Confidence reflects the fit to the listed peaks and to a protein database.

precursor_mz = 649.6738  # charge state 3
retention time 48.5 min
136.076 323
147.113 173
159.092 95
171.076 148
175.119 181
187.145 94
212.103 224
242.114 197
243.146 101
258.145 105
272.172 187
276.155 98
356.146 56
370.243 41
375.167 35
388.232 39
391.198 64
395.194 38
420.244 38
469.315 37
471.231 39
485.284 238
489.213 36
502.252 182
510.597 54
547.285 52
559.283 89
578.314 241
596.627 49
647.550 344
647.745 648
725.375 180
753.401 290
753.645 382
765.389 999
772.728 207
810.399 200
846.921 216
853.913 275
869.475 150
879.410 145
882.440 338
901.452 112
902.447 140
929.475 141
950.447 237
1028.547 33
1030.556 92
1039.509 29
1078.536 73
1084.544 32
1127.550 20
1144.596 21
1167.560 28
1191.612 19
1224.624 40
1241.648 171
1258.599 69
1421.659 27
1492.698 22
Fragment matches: 147.113 y1 +K; 276.155 y2 +E; 502.252 y4 +PE; 879.410 y7 +FET; 950.447 y8 +A; 1078.536 y9 +K; 869.475 b7; 258.145 y2-H2O; 901.452 y15-NH3++
Suggested sequence: KQQEELLKAFETPEEK, 0.90
Modifications: none | Calculated monoisotopic mass: 1945.9997 Da | Precursor error: -0.1 ppm | Explained intensity: 14% | Cleavages seen: 6 of 15 | Source protein: Splicing factor Cactin (Cactin, Q9CS00) | Location: 173-188 | Residues the ladder does not order: K1-L7, F10-T12, P13-E14

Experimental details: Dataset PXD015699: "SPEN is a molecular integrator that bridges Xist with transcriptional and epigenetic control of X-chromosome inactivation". The sample analysed here came from Mus musculus. Nuclear extracts from 50 million cells, sonication and Benzonase digestion, overnight GFP-trap magnetic agarose immunoprecipitation, five washes. Sample details: material: nuclear extract; extract: GFP-trap immunoprecipitate. Digestion enzyme: trypsin. Data were collected with HCD fragmentation on Q Exactive HF-X.